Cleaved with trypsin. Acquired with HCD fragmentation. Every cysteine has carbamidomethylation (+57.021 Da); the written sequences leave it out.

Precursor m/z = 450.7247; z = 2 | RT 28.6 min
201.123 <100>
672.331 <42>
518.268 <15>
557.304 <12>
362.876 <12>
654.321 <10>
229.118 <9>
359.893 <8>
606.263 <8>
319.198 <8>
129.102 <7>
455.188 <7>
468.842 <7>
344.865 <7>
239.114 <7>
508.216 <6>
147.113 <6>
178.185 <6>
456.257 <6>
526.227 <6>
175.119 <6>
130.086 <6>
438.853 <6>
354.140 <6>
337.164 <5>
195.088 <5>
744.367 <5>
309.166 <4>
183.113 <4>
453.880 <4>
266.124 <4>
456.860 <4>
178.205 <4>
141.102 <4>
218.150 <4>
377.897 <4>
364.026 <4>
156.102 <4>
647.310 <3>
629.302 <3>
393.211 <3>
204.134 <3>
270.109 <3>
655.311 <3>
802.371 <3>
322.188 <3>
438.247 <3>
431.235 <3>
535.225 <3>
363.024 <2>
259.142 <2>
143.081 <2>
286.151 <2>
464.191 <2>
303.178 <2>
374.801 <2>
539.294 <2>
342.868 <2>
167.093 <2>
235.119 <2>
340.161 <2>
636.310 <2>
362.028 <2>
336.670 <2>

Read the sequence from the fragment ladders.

Since the precursor at m/z 450.7247 has charge 2+, its neutral mass is 899.435 Da.

Beginning at water plus a proton (19.018), read the y ions from the C-terminus:
y1 147.113: +128.095 = K
y2 218.150: +71.037 = A
y3 319.198: +101.048 = T
y4 456.257: +137.059 = H
y5 557.304: +101.047 = T
y6 672.331: +115.027 = D
From the end of the y ladder to the whole peptide (MH+): 228.11 = a gap, perhaps D + L/I, or E + V, or M + P

Together the steps give [228.11 Da]DTHTAK, with each open stretch written as its mass.

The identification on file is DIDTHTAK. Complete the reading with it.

- DI: calculated 228.111, observed 228.11
Peptide mass: 899.435 Da (calculated).

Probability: 0.99
Peak identities:
- 147.113: y(1) +K
- 218.150: y(2) +A
- 319.198: y(3) +T
- 456.257: y(4) +H
- 557.304: y(5) +T
- 672.331: y(6) +D
- 336.670: y(6)^2
- 393.211: y(7)^2 +I
- 229.118: b(2) +DI
- 129.102: y(1)-H2O
- 130.086: y(1)-NH3
- 438.247: y(4)-H2O
- 539.294: y(5)-H2O
- 654.321: y(6)-H2O
- 201.123: a(2)
- 239.114: internal TH
- 340.161: internal THT
- 354.140: internal DTH
- 455.188: internal DTHT